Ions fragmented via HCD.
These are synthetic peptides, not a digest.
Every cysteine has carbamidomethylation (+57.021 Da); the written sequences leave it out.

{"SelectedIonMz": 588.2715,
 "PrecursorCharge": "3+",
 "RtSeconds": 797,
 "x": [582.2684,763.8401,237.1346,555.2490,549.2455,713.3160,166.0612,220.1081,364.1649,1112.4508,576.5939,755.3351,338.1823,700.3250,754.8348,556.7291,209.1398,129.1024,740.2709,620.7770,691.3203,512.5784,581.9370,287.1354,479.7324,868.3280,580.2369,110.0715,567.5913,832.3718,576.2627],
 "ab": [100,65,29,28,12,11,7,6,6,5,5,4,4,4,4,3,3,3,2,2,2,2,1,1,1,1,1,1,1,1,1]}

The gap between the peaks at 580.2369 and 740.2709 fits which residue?
With a residue mass of 160.0306, cysteine (C) with carbamidomethylation matches the gap of 160.0340.

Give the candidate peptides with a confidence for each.
VHTGQKPFQCTDCGK
Probability correct: 99%

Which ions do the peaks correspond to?
imm H = 110.0715, y1-H2O = 129.1024, a2 = 209.1398, b2 = 237.1346, internal TGQ = 287.1354, b3 = 338.1823, y3 = 364.1649, y14+++ = 555.2490, y9++ = 556.7291, y5 = 580.2369, parent-H2O+++ = 582.2684, y10++ = 620.7770, b12-H2O++ = 691.3203, b12++ = 700.3250, y12++ = 713.3160, y6 = 740.2709, y13-H2O++ = 754.8348, y13-H2O++ 13C = 755.3351, y13++ = 763.8401, y14++ = 832.3718, y7 = 868.3280, y9 = 1112.4508